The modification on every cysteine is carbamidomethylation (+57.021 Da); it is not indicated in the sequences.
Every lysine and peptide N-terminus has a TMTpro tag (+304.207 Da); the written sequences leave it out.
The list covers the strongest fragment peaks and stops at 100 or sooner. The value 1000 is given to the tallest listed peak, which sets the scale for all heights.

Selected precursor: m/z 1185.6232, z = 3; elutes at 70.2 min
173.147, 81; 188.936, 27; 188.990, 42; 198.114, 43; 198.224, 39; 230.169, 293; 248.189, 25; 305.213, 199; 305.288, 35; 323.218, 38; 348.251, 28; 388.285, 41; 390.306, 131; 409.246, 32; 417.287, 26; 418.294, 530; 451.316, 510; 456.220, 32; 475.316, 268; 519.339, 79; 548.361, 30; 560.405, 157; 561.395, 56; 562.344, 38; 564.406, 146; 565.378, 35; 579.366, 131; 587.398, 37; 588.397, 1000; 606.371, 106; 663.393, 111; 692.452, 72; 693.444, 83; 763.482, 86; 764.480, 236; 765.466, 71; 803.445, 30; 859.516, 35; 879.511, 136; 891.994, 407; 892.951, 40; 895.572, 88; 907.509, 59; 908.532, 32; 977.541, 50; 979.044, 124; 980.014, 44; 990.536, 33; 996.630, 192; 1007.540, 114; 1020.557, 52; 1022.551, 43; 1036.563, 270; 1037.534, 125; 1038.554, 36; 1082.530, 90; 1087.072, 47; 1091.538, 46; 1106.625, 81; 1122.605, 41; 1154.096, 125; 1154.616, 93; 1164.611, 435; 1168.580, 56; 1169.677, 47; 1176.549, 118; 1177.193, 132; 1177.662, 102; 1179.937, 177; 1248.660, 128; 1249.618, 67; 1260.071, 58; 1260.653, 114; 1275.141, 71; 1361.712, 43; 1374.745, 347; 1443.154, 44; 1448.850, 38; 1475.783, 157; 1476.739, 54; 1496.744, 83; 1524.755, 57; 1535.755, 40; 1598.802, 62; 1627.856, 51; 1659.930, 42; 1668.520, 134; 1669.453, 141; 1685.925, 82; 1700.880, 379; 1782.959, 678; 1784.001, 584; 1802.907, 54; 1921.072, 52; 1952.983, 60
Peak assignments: {"451.316": "y1", "564.406": "y2", "693.444": "y3", "764.480": "y4", "879.511": "y5", "1106.625": "y7", "1598.802": "y11", "1154.096": "y14^2+", "418.294": "b1", "519.339": "b2", "606.371": "b3", "663.393": "b4", "907.509": "b6", "1036.563": "b7", "1248.660": "b9", "1361.712": "b10", "1524.755": "b11", "979.044": "b12^2+", "1022.551": "b13^2+", "1087.072": "b14^2+", "990.536": "y6-17", "1007.540": "y12-17^2+", "390.306": "a1", "1179.937": "prec-17^3+", "305.213": "whole tag"}
Ranking: {"ITSGPFEPDLYKSEM[Oxidation]EVQDAELK": "99%"}
Chemical formula: C140[13C]21H255N29[15N]6O51S
Theoretical neutral mass: 3553.8684 Da
Matched intensity: 30%
Backbone bonds with an ion: 18 of 22
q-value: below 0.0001
Another precursor seems to contribute: LGLPPLTPEQQEALQK, 2+, precursor 1185.69. Ions: b2 475.316, b3 588.397, y3 692.452, b7 996.630, y9 1374.745, y10 1475.783, y12 1685.925

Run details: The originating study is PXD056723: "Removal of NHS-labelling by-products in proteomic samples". The study covers Homo sapiens and Bos taurus. Sample details: strain: Expi293; material: cell line tryptic peptides; treatment: Tris quench. The proteins underwent trypsin digestion. The instrument in this experiment was Orbitrap Ascend; ions were fragmented by HCD.